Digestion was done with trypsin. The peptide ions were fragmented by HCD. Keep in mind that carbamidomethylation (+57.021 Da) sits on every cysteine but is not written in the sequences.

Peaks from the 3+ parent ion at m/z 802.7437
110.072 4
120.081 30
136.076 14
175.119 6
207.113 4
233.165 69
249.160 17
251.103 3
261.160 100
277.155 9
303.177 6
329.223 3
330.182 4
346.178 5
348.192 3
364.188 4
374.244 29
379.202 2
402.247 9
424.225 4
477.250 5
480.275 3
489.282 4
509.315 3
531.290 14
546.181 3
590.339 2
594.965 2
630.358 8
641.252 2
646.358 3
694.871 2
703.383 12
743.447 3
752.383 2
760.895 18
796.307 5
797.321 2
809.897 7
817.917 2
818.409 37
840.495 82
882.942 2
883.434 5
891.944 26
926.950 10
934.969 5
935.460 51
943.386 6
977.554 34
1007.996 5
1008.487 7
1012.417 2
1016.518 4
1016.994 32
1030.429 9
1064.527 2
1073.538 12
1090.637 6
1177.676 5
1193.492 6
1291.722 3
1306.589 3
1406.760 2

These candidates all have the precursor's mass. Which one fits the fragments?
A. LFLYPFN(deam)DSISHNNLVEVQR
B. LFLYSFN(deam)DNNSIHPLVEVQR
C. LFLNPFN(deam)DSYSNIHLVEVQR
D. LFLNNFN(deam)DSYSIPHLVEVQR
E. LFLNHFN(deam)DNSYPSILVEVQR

B, i.e. LFLYSFN(deam)DNNSIHPLVEVQR. The number of matched b and y ions is 11 for A, 22 for B, 10 for C, 14 for D and 11 for E.

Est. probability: 98%
Matched peaks: 175.119 y1, 303.177 y2, 402.247 y3, 531.290 y4, 630.358 y5, 743.447 y6, 840.495 y7, 977.554 y8, 489.282 y8++, 1090.637 y9, 1177.676 y10, 1291.722 y11, 646.358 y11++, 703.383 y12++, 760.895 y13++, 818.409 y14++, 891.944 y15++, 935.460 y16++, 1016.994 y17++, 1073.538 y18++, 261.160 b2, 374.244 b3, 480.275 y8-H2O++, 694.871 y12-NH3++, 752.383 y13-NH3++, 809.897 y14-NH3++, 882.942 y15-H2O++, 883.434 y15-NH3++, 926.950 y16-NH3++, 1007.996 y17-H2O++, 1008.487 y17-NH3++, 1064.527 y18-H2O++, 233.165 a2, 249.160 internal LY-CO, 251.103 internal YS, 277.155 internal LY, 346.178 internal LYS-H2O, 364.188 internal LYS, 424.225 internal FLY, 110.072 H immonium, 120.081 F immonium, 136.076 Y immonium